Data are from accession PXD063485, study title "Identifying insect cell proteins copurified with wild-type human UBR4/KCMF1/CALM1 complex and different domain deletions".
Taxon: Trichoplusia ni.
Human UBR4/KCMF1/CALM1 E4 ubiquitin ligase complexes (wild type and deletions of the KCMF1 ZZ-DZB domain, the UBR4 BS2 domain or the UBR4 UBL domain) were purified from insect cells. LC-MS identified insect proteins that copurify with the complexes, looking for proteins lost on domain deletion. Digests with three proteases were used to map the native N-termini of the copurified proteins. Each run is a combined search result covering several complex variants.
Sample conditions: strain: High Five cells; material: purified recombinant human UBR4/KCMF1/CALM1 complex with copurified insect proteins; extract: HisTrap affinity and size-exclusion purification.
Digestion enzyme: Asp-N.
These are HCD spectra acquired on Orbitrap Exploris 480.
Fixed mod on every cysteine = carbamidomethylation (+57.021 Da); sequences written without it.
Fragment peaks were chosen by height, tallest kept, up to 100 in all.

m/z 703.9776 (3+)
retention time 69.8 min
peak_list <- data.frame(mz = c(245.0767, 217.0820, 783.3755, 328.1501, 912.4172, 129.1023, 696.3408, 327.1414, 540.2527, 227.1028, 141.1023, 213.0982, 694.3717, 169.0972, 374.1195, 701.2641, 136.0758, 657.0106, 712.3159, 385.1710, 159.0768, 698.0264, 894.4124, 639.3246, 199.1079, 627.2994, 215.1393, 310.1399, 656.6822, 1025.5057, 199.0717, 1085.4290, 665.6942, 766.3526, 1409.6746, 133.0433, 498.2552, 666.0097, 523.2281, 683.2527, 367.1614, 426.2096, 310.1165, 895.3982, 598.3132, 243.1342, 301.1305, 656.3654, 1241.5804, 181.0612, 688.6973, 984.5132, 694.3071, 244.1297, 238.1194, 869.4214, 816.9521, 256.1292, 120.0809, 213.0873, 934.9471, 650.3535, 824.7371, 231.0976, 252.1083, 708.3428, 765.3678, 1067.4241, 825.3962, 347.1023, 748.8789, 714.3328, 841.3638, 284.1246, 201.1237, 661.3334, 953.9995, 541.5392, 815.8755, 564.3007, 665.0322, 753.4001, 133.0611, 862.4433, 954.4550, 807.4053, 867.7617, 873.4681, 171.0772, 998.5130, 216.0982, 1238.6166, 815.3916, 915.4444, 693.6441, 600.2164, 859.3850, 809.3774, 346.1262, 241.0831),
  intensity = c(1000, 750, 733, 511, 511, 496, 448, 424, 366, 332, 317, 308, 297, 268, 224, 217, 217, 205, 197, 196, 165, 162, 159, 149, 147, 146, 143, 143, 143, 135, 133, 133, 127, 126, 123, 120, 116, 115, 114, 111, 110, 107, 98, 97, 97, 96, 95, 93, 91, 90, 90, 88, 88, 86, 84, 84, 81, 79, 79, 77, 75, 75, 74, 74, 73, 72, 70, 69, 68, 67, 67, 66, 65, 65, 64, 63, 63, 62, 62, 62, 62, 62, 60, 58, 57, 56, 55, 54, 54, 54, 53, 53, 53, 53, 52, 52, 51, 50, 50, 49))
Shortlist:
#1 DEEPETPASELESGVNVNHG [99%]
Precursor error: -1.2 ppm | Explained intensity: 65% | Bond coverage: 14 of 19 | Order not shown by the fragments: D1-E2, P4-E5, P7-A8, S9-E10, H19-G20
Peak assignments: 141.1023 is internal-PA-CO, 159.0768 is internal-AS, 169.0972 is internal-PA, 199.1079 is internal-TP, 213.0873 is internal-ET-H2O, 213.0982 is y2, 215.1393 is internal-EL-CO, 217.0820 is a2, 227.1028 is internal-EP, 231.0976 is internal-ET, 238.1194 is internal-PAS-H2O, 243.1342 is internal-EL, 244.1297 is internal-SGV, 245.0767 is b2, 252.1083 is internal-NH, 256.1292 is internal-PAS, 310.1165 is y3-NH3, 310.1399 is internal-PET-H2O, 327.1414 is y3, 328.1501 is internal-PET, 346.1262 is a3, 374.1195 is b3, 385.1710 is internal-PASE, 426.2096 is y4, 498.2552 is internal-PASEL, 523.2281 is y5-NH3, 540.2527 is y5, 600.2164 is b5, 627.2994 is internal-PASELE, 639.3246 is y6, 683.2527 is b6-H2O, 696.3408 is y7, 701.2641 is b6, 765.3678 is y8-H2O, 766.3526 is y8-NH3, 783.3755 is y8, 894.4124 is y9-H2O, 895.3982 is y9-NH3, 912.4172 is y9, 1025.5057 is y10, 1067.4241 is b10-H2O, 1085.4290 is b10, 1241.5804 is y12, 1409.6746 is y14